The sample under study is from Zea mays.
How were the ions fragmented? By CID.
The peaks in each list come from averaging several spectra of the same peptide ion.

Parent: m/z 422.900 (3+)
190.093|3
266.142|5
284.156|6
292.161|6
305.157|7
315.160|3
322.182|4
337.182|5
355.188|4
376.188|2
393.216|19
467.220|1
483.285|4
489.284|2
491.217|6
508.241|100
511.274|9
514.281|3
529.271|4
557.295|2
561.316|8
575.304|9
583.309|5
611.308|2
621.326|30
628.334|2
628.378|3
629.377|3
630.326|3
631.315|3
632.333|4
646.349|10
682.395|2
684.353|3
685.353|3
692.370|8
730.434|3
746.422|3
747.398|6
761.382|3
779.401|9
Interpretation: YKPVSAIDAFR - 99%
Chemical formula: C59H91N15O16 | Monoisotopic mass: 1265.6768 Da | Backbone bonds with an ion: 7 of 10 | Order taken from the database: Y1-K2, P3-V4, F10-R11
Identified fragments:
266.142: int PVS-H2O
284.156: int PVS
292.161: b2
305.157: y2-NH3
315.160: b6-NH3++
322.182: y2
355.188: int PVSA
376.188: y3-NH3
393.216: y3
491.217: y4-NH3
508.241: y4
557.295: b5-H2O
575.304: b5
621.326: y5
628.334: b6-H2O
646.349: b6
692.370: y6
761.382: y7-H2O
779.401: y7